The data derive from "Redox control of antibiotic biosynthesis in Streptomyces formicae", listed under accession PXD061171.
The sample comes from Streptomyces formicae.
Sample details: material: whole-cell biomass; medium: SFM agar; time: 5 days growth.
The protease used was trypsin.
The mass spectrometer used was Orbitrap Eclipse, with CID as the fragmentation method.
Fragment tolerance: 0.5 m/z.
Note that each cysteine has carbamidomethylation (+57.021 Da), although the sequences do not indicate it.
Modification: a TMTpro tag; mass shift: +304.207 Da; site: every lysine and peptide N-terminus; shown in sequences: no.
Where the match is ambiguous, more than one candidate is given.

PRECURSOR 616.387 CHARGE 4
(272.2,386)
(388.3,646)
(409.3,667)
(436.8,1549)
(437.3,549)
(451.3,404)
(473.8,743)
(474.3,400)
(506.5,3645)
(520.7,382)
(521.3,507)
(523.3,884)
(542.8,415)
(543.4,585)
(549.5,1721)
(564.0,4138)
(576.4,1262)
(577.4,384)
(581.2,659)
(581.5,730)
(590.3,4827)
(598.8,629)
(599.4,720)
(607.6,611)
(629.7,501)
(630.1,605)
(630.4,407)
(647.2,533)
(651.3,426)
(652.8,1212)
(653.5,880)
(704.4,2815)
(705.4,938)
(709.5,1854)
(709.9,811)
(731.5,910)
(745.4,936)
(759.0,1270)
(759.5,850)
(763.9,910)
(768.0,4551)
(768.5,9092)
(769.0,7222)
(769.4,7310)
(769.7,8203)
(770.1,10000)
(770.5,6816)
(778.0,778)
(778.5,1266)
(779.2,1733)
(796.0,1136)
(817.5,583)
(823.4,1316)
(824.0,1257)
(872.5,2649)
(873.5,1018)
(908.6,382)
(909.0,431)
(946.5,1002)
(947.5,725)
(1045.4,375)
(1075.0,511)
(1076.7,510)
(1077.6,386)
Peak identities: y2 +PR at 272.2 | y4^2 +AK at 388.3 | y5 +P at 872.5 | y5^2 at 436.8 | y7^2 +LK at 709.5 | y8^2 +V at 759.0 | y8^3 at 506.5 | y9^2 +E at 823.4 | y9^3 at 549.5 | y11^2 +GI at 908.6 | b3 +AAE at 576.4 | b6 +AGI at 817.5 | b7 +E at 946.5 | b7^2 at 473.8 | b8^2 +V at 523.3 | b10^2 +LK at 796.0 | b13^3 +PAK at 731.5 | y3 or b5 at 704.4 | b3 iso1 at 577.4 | y5 iso1 at 873.5 | b7 iso1 at 947.5
Candidates, best first:
* AAEAGIEVLKPAKPR - 99%
Mods: only the fixed ones
Formula: C93[13C]21H195N23[15N]6O29
Protein: Methionyl-tRNA formyltransferase (fmt, A0A291Q3C6)
Taxon: Streptomyces formicae